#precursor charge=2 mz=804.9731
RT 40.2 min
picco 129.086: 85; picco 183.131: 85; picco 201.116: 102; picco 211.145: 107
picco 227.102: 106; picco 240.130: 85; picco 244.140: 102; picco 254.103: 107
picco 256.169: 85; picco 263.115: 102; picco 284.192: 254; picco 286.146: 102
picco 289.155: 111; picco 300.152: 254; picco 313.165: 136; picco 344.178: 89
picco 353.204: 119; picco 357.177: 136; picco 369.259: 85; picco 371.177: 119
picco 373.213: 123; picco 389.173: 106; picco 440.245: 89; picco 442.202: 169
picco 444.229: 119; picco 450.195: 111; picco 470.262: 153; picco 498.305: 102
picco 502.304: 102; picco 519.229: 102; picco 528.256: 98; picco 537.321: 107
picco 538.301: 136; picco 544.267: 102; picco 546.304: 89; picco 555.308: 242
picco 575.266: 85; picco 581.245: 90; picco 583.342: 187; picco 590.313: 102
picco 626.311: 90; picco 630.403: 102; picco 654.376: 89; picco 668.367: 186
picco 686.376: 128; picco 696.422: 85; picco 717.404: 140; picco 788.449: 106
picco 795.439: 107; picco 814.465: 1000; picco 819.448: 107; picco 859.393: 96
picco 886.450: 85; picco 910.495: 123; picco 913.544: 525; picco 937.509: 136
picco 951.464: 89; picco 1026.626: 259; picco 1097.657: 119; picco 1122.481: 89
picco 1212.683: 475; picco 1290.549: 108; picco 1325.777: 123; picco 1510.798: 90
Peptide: LGLIDAIVPSQELLK (high, 99%)
Mods: none; Molecular formula: C74H129N17O22; Calculated monoisotopic mass: 1607.9498 Da; Explained intensity: 35%; Bond coverage: 7 of 14; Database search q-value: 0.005; Neutral mass: 1607.932 Da; Order taken from the database: L1-L3, S10-K15
Ion assignments:
picco 129.086: 85 "n/a"; picco 183.131: 85 "n/a"; picco 201.116: 102 "n/a"; picco 211.145: 107 "n/a"
picco 227.102: 106 "n/a"; picco 240.130: 85 "n/a"; picco 244.140: 102 "n/a"; picco 254.103: 107 "n/a"
picco 256.169: 85 "n/a"; picco 263.115: 102 "n/a"; picco 284.192: 254 "b(3)"; picco 286.146: 102 "n/a"
picco 289.155: 111 "n/a"; picco 300.152: 254 "n/a"; picco 313.165: 136 "n/a"; picco 344.178: 89 "n/a"
picco 353.204: 119 "n/a"; picco 357.177: 136 "n/a"; picco 369.259: 85 "n/a"; picco 371.177: 119 "n/a"
picco 373.213: 123 "n/a"; picco 389.173: 106 "n/a"; picco 440.245: 89 "n/a"; picco 442.202: 169 "n/a"
picco 444.229: 119 "n/a"; picco 450.195: 111 "n/a"; picco 470.262: 153 "n/a"; picco 498.305: 102 "n/a"
picco 502.304: 102 "n/a"; picco 519.229: 102 "n/a"; picco 528.256: 98 "n/a"; picco 537.321: 107 "n/a"
picco 538.301: 136 "n/a"; picco 544.267: 102 "n/a"; picco 546.304: 89 "n/a"; picco 555.308: 242 "n/a"
picco 575.266: 85 "n/a"; picco 581.245: 90 "n/a"; picco 583.342: 187 "b(6)"; picco 590.313: 102 "n/a"
picco 626.311: 90 "n/a"; picco 630.403: 102 "n/a"; picco 654.376: 89 "y(12)-H2O^2+"; picco 668.367: 186 "n/a"
picco 686.376: 128 "n/a"; picco 696.422: 85 "b(7)"; picco 717.404: 140 "y(6)"; picco 788.449: 106 "n/a"
picco 795.439: 107 "n/a"; picco 814.465: 1000 "y(7)"; picco 819.448: 107 "n/a"; picco 859.393: 96 "n/a"
picco 886.450: 85 "n/a"; picco 910.495: 123 "n/a"; picco 913.544: 525 "y(8)"; picco 937.509: 136 "n/a"
picco 951.464: 89 "n/a"; picco 1026.626: 259 "y(9)"; picco 1097.657: 119 "y(10)"; picco 1122.481: 89 "n/a"
picco 1212.683: 475 "y(11)"; picco 1290.549: 108 "n/a"; picco 1325.777: 123 "y(12)"; picco 1510.798: 90 "n/a"

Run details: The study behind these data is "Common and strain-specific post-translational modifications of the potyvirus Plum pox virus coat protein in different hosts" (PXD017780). Experimental condition: material: purified virions; extract: phosphopeptide enrichment (IMAC). Enzyme: trypsin. Note that the instrument was TripleTOF 5600.